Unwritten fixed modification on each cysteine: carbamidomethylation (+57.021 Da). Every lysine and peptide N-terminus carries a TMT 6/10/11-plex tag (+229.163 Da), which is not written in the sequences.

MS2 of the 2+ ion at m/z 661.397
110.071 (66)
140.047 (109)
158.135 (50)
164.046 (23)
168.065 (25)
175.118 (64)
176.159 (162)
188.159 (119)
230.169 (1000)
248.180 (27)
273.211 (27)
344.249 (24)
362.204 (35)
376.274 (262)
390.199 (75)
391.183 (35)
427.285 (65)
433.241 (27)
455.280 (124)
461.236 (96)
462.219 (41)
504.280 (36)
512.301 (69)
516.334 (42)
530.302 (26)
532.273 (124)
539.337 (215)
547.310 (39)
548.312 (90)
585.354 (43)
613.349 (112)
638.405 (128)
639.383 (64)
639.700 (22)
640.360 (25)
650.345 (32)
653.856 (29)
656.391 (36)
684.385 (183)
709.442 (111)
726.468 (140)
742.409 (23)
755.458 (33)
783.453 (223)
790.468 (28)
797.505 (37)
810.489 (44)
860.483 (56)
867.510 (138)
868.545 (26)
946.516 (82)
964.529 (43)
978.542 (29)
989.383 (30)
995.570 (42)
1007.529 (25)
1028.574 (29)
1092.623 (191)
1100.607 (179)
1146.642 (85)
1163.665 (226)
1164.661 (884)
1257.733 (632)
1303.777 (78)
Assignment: PQGTAVYK
Estimated confidence: 0.99
Formula: C55[13C]8H102N12[15N]2O16; Monoisotopic mass: 1320.7807 Da; Share of listed intensity explained: 41%; Source protein: Inosine-5'-monophosphate dehydrogenase (NEMVEDRAFT_v1g177384, A7RG06); Protein positions: 342-349; Taxon: Nematostella vectensis; Measured neutral mass: 1320.779 Da; Order not shown by the fragments: none
Ions assigned:
- whole tag, 230.169
- y1, 376.274
- a2, 427.285
- b2, 455.280
- b3, 512.301
- y2, 539.337
- a4, 585.354
- b4, 613.349
- y3, 638.405
- a5, 656.391
- b5, 684.385
- y4, 709.442
- a6, 755.458
- b6, 783.453
- y5, 810.489
- y6, 867.510
- b7, 946.516
- y7-NH3, 978.542
- y7, 995.570

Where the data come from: Taxonomy: Nematostella vectensis. Sample conditions: material: decellularized mesoglea (extracellular matrix). Protein cleavage by trypsin. Spectra were acquired on Q Exactive.